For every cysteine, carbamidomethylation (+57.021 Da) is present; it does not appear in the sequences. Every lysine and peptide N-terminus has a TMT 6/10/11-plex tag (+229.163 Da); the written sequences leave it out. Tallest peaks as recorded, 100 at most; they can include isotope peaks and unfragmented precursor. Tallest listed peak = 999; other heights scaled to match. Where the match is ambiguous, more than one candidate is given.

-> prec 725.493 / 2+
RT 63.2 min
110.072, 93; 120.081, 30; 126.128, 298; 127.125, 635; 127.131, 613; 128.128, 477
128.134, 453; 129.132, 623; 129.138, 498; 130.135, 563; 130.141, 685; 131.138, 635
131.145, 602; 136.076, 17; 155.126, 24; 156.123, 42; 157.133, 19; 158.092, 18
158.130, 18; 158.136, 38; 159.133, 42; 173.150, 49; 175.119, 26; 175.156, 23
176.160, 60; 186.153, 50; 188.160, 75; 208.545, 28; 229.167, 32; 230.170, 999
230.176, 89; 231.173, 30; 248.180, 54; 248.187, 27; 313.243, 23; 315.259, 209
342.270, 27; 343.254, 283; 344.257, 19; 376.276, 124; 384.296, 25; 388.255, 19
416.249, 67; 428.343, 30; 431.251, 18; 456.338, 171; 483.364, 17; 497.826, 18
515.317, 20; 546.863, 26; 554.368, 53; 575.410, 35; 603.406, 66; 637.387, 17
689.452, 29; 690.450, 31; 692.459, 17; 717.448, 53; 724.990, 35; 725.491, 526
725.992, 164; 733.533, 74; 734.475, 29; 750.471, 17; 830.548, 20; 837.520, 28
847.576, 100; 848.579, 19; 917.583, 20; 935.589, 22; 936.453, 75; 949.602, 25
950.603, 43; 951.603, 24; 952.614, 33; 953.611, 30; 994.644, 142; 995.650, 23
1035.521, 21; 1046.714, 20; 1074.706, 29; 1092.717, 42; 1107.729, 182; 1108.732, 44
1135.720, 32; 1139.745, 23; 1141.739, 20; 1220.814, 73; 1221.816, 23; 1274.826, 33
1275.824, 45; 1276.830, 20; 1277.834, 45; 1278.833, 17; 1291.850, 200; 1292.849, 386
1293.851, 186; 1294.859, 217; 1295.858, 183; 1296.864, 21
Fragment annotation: 376.276 y1 +K, 733.533 y2 +K, 847.576 y4 +GG, 1107.729 y6 +FI, 554.368 y6^2, 343.254 b1 +L, 603.406 b3 +FI, 717.448 b5 +GG, 1074.706 b6 +K, 830.548 y4-17, 315.259 a1, 575.410 a3, 689.452 a5, 1046.714 a6, 725.491 parent^2, 120.081 imm. F, 230.170 intact tag, 126.128 reporter ion, 127.125 reporter ion, 127.131 reporter ion, 128.128 reporter ion, 128.134 reporter ion, 129.132 reporter ion, 129.138 reporter ion, 130.135 reporter ion, 130.141 reporter ion, 131.138 reporter ion, 131.145 reporter ion, 231.173 intact tag iso1, 344.257 b1 iso1, 725.992 parent^2 iso1, 848.579 y4 iso1, 1108.732 y6 iso1
Proposed peptide: LFIGGKK
Est. probability: 80%
Neutral mass: 1448.971 Da

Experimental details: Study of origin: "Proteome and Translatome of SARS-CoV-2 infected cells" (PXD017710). Sample: Homo sapiens. Experimental condition: run type: fraction series; material: cells; fraction: 8. Cleavage enzyme: trypsin. Instrument = Q Exactive HF; fragmentation = HCD.